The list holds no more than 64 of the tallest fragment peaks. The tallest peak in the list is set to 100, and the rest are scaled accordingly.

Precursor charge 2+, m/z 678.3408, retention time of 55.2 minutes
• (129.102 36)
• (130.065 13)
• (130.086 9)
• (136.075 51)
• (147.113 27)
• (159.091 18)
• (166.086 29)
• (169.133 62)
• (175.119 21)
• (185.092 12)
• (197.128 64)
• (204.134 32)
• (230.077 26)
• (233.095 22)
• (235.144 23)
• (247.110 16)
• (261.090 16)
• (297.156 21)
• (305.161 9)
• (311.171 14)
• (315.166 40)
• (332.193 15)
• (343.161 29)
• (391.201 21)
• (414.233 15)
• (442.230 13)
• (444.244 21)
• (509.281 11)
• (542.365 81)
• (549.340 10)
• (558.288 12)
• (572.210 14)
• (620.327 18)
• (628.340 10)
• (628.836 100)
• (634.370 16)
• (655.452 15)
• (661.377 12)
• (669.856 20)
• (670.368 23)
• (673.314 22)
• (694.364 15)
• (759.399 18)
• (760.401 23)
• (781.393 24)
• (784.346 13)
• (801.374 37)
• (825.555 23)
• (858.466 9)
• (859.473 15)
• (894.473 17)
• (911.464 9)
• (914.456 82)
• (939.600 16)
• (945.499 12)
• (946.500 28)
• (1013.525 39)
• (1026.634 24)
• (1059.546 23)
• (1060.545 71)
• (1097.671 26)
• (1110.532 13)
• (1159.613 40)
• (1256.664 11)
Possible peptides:
- GDGLVLQDNPAEK (prob. 0.99)
Theoretical neutral mass: 1354.6729 Da
Share of listed intensity explained: 26%
Bonds covered: 8 of 12
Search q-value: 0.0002
Protein's organism: Bacteroides intestinalis
Fragment assignments: 129.102 y1-H2O, 130.086 y1-NH3, 147.113 y1, 230.077 b3, 315.166 a4, 343.161 b4, 414.233 a5, 442.230 b5, 444.244 y4, 558.288 y5, 673.314 y6, 784.346 y7-NH3, 801.374 y7, 914.456 y8, 1013.525 y9
Apparently also in the isolation window: VPVNSVDQALQGK (2+), giving 197.128 b2, 204.134 y2, 332.193 y3, 759.399 y7, 858.466 y8, 945.499 y9, 1059.546 y10

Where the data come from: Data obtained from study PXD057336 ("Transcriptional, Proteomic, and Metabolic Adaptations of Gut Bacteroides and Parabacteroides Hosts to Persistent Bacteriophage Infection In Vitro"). Peptides were generated by digestion with trypsin. MS2 spectra: HCD, acquired on Orbitrap Exploris 480.